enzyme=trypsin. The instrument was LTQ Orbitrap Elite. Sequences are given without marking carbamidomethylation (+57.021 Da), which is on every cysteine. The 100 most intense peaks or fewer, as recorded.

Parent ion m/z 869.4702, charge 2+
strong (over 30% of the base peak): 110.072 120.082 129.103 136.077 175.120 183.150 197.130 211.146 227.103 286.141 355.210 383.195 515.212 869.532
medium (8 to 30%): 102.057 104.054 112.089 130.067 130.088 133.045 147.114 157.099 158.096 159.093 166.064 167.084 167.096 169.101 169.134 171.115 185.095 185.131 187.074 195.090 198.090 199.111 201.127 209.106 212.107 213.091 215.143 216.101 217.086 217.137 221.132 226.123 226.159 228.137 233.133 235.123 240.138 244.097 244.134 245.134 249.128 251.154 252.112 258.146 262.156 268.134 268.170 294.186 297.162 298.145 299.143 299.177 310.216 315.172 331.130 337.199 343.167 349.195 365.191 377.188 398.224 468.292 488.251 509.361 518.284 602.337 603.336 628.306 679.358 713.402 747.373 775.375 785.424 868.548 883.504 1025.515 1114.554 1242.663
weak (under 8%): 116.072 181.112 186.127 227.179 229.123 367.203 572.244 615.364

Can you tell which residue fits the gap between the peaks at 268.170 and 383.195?
The distance between the peaks is 115.025, which fits the residue mass of aspartate (D), 115.027.

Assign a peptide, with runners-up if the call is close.
PLGDLPSTGGDIFIHAK - firm

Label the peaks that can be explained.
* 383.195 = b4
* 183.150 = a2
* 110.072 = imm. H
* 120.082 = imm. F
* 211.146 = b2
* 286.141 = internal LGD
* 515.212 = internal PSTGGD
* 129.103 = y1-H2O
* 355.210 = y3
* 468.292 = y4
* 147.114 = y1
* 268.170 = b3
* 1242.663 = y12
* 201.127 = y2-NH3
* 398.224 = internal FIH
* 337.199 = y3-H2O
* 216.101 = internal TGG
* 198.090 = internal TGG-H2O
* 365.191 = b4-H2O
* 331.130 = internal TGGD
* 130.088 = y1-NH3
* 615.364 = y5

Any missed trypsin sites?
No, none.